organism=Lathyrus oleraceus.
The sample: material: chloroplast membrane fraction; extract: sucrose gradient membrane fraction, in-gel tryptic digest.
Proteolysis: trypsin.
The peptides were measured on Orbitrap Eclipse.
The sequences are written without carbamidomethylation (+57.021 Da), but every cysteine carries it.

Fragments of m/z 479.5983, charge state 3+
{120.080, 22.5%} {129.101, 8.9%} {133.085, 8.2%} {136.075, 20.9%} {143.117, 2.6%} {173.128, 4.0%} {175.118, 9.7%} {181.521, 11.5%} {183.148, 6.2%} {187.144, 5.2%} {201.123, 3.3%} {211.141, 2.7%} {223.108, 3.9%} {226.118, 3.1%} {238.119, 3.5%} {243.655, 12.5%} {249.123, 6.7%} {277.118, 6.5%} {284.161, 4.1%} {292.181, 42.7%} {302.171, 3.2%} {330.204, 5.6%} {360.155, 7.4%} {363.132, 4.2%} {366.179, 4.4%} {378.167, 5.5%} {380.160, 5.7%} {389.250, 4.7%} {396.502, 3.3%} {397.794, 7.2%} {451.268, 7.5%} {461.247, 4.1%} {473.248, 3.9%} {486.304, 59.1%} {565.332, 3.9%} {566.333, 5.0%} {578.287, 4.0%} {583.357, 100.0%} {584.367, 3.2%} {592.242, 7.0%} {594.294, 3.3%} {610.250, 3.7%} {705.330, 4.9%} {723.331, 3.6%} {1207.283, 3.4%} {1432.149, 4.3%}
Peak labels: immonium F (120.080), immonium Y (136.075), internal LS-CO (173.128), y1 (175.118), internal LS (201.123), y4^2+ (243.655), a2 (249.123), b2 (277.118), internal TLS-H2O (284.161), y5^2+ (292.181), internal TLS (302.171), b3-H2O (360.155), b3 (378.167), y3 (389.250), y4 (486.304), y5-NH3 (566.333), b5 (578.287), y5 (583.357), b6-H2O (723.331)
Call: FETLSYLPPLTR (99%)
Theoretical neutral mass: 1435.7711 Da
Bonds covered: 7 of 11
Measured neutral mass: 1435.773 Da
Order not fixed by the main ion series: F1-E2, L4-S5, Y6-L7, L10-T11